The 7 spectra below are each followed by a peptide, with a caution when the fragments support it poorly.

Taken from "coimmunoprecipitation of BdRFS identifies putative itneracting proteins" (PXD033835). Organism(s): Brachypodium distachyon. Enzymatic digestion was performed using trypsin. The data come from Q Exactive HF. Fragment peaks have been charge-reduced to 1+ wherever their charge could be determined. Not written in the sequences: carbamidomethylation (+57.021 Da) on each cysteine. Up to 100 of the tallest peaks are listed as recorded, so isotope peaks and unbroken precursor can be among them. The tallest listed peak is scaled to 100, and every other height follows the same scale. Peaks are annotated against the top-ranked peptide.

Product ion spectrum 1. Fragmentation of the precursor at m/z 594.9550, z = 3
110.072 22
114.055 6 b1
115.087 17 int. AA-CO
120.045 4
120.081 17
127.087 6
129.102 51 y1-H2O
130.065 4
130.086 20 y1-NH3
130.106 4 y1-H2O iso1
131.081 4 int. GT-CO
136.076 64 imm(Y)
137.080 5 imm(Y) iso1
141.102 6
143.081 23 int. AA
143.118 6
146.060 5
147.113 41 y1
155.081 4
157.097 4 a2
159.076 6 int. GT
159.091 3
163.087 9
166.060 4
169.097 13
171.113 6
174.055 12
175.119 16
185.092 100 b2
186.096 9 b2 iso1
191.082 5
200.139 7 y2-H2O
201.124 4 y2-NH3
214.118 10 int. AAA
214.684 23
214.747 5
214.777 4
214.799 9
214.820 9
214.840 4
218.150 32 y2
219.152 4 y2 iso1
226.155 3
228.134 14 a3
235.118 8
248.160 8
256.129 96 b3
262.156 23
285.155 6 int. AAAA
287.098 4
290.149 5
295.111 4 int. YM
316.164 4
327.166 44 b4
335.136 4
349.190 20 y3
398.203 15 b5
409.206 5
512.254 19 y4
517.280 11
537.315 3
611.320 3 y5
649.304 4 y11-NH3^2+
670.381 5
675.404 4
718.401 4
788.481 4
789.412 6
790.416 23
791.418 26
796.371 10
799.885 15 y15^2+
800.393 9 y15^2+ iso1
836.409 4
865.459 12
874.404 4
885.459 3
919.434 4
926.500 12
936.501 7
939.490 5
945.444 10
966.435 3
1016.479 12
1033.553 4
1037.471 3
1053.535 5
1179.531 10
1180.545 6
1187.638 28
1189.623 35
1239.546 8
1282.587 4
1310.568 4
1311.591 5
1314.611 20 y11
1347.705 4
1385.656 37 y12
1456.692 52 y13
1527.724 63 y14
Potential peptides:
* [Acetyl]-AAAAAAGTREEMVYMAK (prob. 99%)
Chemical formula: C75H123N21O25S2; Precursor error: -0.5 ppm; Explained intensity: 60%; Cleavages seen: 11 of 16

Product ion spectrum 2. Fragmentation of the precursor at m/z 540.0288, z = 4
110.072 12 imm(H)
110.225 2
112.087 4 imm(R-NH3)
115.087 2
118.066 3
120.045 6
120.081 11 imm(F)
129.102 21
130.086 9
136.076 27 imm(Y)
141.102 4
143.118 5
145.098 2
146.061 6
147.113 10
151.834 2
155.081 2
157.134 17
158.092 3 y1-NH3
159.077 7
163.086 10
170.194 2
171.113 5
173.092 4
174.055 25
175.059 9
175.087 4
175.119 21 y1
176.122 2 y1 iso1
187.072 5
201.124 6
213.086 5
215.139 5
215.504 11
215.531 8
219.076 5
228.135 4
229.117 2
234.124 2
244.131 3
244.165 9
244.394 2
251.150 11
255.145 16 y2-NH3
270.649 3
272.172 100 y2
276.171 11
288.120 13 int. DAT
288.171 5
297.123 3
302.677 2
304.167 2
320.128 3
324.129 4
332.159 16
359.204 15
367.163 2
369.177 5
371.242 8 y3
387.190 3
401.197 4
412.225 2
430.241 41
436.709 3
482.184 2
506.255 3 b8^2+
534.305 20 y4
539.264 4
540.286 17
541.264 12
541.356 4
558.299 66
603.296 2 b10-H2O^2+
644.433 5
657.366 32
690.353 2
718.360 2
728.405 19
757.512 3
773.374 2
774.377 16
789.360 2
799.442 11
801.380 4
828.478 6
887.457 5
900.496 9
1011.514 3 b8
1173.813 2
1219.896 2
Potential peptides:
* KMFPDRHVPDATDIYVPR (prob. 90%)
Chemical formula: C97H149N27O27S; Precursor error: +1.1 ppm; Explained intensity: 29%; Cleavages seen: 5 of 17; Protein match: Amine oxidase domain-containing protein (BRADI_3g20677v3, A0A0Q3I6A4)

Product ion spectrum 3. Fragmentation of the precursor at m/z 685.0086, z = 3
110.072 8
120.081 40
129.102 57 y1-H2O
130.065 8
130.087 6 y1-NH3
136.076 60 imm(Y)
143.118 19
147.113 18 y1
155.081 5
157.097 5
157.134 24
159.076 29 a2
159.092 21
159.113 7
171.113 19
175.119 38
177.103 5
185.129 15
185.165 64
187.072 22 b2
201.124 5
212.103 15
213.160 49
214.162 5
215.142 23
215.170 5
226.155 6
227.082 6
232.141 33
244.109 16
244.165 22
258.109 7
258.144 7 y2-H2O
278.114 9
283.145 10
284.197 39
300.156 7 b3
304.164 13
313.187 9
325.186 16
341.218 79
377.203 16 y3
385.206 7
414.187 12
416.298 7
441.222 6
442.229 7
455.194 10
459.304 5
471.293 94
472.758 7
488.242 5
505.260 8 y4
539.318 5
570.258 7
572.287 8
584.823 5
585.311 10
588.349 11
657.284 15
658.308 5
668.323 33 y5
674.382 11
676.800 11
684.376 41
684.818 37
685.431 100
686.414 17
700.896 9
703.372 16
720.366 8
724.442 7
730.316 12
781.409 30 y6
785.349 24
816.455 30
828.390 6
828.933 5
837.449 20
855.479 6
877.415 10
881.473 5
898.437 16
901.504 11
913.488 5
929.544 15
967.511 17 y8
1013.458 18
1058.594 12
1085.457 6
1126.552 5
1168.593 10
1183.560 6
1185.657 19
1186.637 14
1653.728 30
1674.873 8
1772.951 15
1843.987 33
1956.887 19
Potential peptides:
* DAIDTKNQAESVIYQTEK (prob. 99%)
Chemical formula: C87H141N23O34; Precursor error: +1.4 ppm; Explained intensity: 17%; Cleavages seen: 8 of 17; Protein match: Uncharacterized protein (LOC100825296, I1HKJ4)

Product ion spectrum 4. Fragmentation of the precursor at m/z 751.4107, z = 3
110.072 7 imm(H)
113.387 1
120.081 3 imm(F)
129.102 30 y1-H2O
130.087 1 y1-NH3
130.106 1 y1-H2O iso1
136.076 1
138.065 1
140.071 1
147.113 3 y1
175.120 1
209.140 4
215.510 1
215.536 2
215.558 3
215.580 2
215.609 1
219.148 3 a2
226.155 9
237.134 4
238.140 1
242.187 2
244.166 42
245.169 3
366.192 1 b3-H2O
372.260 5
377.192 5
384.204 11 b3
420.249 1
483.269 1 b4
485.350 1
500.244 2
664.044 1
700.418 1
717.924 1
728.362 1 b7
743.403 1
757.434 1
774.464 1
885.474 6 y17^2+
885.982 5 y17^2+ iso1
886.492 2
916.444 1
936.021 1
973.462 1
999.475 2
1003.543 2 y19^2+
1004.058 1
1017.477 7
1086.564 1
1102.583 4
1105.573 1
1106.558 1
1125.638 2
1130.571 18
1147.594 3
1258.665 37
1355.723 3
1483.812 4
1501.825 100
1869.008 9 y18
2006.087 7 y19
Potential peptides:
* FVHVSSAGVTRPERPGLDLSK (prob. 60%)

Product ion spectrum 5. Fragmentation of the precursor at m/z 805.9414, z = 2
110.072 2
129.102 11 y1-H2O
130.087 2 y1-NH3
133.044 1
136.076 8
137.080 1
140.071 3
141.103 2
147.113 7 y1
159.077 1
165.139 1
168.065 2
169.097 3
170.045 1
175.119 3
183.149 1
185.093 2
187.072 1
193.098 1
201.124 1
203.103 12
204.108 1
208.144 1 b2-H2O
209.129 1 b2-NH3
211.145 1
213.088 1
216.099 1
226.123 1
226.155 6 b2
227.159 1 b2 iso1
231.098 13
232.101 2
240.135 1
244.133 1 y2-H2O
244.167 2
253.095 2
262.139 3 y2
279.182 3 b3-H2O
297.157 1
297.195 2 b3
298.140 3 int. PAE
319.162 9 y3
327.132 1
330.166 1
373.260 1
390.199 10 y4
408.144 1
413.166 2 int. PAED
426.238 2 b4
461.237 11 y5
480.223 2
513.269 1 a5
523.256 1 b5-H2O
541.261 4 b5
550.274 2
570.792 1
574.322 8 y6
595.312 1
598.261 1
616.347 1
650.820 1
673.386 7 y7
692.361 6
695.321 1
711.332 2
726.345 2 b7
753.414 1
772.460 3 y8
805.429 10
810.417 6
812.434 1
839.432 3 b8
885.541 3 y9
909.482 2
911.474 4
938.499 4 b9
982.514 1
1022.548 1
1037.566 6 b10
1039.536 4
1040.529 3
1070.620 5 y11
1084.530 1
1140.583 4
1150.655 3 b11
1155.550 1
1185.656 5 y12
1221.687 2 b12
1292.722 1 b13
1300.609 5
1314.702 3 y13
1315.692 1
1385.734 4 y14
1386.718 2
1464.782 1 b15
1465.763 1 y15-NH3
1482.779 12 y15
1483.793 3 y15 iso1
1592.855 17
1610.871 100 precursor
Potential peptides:
* KPAEDGQLVVLAAGDK (prob. 99%)
Chemical formula: C70H119N19O24; Precursor error: +0.4 ppm; Explained intensity: 63%; Cleavages seen: 14 of 15; Protein match: 6-phosphogluconate dehydrogenase NADP-binding domain-containing protein (LOC100821332, I1IAM3)

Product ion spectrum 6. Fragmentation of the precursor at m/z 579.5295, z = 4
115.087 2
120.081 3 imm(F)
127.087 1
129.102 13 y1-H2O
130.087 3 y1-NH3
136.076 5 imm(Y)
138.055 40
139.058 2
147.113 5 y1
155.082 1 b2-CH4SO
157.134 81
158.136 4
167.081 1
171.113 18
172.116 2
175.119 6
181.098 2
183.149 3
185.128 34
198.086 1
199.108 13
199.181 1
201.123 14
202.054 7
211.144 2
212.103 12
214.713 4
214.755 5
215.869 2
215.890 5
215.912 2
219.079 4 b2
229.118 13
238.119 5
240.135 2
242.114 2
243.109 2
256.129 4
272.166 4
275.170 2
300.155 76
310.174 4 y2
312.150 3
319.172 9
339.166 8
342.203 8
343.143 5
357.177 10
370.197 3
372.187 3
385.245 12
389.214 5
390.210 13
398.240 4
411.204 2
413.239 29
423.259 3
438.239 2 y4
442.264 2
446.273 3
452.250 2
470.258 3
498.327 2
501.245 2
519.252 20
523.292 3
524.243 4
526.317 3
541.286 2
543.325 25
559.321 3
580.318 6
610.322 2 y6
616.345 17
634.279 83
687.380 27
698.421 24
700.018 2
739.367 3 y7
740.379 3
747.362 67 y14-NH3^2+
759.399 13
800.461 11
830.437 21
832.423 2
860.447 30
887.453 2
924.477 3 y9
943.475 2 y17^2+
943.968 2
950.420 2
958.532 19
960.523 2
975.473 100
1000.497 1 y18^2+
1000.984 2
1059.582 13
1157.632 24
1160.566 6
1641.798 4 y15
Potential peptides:
* AM[Oxidation]PNMLMFRPADGKETAGAYK (prob. 90%)
Chemical formula: C100H159N27O30S3; Precursor error: -0.8 ppm; Explained intensity: 11%; Cleavages seen: 10 of 20; Protein match: transketolase (LOC100837200, I1H1V5)

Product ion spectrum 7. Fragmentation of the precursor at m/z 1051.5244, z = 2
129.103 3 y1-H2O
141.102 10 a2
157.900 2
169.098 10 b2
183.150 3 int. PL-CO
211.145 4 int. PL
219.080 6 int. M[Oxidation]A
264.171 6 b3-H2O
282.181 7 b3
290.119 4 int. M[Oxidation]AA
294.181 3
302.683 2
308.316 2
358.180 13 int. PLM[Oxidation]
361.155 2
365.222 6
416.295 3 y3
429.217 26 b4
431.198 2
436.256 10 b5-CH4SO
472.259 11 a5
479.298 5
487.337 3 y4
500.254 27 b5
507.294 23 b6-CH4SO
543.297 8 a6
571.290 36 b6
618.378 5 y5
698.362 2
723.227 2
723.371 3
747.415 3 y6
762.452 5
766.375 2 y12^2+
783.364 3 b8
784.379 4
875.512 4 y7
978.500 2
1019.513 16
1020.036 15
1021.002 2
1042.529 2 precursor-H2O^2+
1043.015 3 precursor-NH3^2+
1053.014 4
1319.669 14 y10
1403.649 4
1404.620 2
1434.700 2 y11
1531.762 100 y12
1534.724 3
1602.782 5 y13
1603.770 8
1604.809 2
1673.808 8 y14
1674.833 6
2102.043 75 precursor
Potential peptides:
* APLM[Oxidation]AAPDWEEKEMALRK (prob. 99%)
Chemical formula: C92H148N24O28S2; Precursor error: +0.3 ppm; Explained intensity: 81%; Cleavages seen: 12 of 17; Protein match: Uncharacterized protein (LOC100827723, I1IQE0)